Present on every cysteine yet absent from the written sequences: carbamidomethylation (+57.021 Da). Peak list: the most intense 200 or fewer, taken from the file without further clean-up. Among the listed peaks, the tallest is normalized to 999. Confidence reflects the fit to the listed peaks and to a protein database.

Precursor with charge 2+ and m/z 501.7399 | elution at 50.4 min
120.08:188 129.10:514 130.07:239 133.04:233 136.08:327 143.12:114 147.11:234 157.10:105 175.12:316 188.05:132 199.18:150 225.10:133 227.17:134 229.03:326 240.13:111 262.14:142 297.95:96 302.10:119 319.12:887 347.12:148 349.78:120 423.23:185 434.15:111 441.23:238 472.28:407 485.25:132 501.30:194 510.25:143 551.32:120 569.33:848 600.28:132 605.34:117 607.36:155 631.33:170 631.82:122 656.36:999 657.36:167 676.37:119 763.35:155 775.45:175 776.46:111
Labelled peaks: 147.11 -> y1; 262.14 -> y2; 472.28 -> y4; 569.33 -> y5; 656.36 -> y6; 347.12 -> b2; 129.10 -> y1-H2O; 551.32 -> y5-H2O; 133.04 -> a1; 319.12 -> a2; 423.23 -> internal PPLD; 657.36 -> y6 M+1
Assignment: CWSPPLDK, 99%
Error: +1.2 ppm; Explained intensity: 51%; Bonds covered: 5 of 7; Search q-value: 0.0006; Taxon: Homo sapiens; Measured neutral mass: 1001.465 Da; Cleavage: one end was not made by the enzyme; Stretches of unproven order: C1-W2, P5-L6

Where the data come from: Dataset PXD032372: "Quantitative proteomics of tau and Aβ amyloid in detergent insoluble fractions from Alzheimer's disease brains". The sample material stems from Homo sapiens. Experimental condition: material: frontal cortex; clinical group: Alzheimer's disease. enzyme=trypsin. Instrument used: Orbitrap Eclipse. Fragmentation used: HCD.